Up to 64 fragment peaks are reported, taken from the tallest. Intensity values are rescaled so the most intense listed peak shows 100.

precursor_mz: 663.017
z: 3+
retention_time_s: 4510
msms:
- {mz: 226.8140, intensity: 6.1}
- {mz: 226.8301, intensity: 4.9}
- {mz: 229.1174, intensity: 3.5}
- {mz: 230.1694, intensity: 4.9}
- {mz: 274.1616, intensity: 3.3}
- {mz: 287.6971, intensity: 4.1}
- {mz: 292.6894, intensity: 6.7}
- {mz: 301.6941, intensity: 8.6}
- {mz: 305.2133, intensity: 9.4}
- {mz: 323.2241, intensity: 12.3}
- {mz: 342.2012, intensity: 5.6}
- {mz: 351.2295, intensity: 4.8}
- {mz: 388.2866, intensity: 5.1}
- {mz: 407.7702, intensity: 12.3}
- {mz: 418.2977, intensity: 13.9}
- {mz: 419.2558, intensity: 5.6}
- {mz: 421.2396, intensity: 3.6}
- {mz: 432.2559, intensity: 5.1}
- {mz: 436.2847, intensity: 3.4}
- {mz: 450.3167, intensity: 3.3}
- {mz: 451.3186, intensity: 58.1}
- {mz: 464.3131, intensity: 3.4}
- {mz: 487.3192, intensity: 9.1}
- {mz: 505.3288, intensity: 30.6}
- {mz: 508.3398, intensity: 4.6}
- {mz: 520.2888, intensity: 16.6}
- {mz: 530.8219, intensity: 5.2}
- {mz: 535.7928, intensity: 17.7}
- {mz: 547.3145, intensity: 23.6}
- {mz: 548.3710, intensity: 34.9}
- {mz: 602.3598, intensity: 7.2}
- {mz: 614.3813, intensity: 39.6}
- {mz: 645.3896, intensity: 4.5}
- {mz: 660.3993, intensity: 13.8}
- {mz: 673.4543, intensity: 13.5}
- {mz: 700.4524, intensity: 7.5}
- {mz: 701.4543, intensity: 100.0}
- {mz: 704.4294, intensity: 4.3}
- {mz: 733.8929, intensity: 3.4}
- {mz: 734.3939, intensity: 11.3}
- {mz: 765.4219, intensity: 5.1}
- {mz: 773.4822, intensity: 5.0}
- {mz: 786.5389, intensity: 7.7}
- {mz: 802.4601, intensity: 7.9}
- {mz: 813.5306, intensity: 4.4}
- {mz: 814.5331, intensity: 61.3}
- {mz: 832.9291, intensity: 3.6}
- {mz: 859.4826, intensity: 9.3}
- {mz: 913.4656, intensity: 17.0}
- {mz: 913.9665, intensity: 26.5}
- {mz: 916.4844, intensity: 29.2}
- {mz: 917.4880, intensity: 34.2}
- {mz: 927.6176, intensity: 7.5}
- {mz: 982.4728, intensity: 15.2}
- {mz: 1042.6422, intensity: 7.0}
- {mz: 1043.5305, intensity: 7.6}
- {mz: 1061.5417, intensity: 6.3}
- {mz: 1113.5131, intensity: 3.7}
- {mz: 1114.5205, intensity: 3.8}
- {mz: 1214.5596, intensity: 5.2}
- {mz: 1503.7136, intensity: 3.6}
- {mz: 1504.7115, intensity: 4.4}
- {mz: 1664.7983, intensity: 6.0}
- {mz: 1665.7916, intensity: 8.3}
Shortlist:
- [+304.2071]-NQILTMGC[+57.0215]YGIGVTR | good
Theoretical neutral mass: 1986.0351 Da; Matched intensity: 12%; Order not shown by the fragments: G7-C8, G10-I11, G12-R15
Labelled peaks: b2 = 547.3145 | y9 = 982.4728 | b3 = 660.3993 | intact tag = 305.2133 | y6 = 602.3598 | b1 = 419.2558 | y11 = 1214.5596 | y7 = 765.4219 | y4 = 432.2559 | b4 = 773.4822 | y10 iso1 = 1114.5205 | y10 = 1113.5131
Likely also present: [+304.2071]-LSPVIIDSGTSYK[+304.2071] (3+, m/z 663.39): y1 = 451.3186 | b2 = 505.3288 | y2 = 614.3813 | y4 = 802.4601 | b5 = 814.5331 | y5 = 859.4826 | b6 = 927.6176 | b7 = 1042.6422 | y7 = 1061.5417

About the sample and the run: Proteins were subjected to digestion with trypsin. Acquisition was done on Orbitrap Fusion Lumos.